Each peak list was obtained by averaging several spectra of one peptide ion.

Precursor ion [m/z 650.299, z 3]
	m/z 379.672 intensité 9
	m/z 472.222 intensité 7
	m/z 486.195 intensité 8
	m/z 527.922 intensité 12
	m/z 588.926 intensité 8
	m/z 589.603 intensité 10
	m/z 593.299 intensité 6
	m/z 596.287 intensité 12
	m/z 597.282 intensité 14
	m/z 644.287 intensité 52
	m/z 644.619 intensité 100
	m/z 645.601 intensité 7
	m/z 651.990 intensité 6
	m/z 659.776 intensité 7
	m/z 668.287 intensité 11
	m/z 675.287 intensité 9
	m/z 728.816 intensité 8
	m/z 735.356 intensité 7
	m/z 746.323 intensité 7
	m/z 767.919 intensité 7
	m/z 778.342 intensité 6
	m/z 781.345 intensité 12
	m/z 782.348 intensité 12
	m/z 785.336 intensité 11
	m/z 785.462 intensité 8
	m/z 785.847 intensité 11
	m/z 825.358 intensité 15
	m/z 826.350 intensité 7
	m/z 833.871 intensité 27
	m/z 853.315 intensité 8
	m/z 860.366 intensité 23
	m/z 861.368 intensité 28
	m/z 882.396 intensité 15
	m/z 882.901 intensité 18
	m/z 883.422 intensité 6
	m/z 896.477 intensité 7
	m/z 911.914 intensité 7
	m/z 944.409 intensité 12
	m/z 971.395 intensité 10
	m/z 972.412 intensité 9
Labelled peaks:
y5	675.287
y6 +A	746.323
y8 +GG	860.366
y12^2	668.287
y14^2 +PH	785.336
y15^2 +P	833.871
y16^2 +P	882.396
y9-NH3	971.395
y9-NH3^2	486.195
y12-NH3^2	659.776
y15-NH3^2	825.358
b6-H2O	596.287
b6-NH3	597.282
b8-NH3	781.345
b9-NH3	944.409
b9-H2O^2	472.222
precursor-H2O^3	644.287
precursor-NH3^3	644.619
b8-NH3 isotope	782.348
y14^2 isotope	785.847
y16^2 isotope	882.901
y9-NH3 isotope	972.412
Match: QGPPPHPSYQGGASDYYK (fairly confident, 90%)
PTMs: none
Monoisotopic mass: 1947.8751 Da
Cleavages seen: 7 of 17

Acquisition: Sampled organism(s): Zea mays. Fragmentation by CID.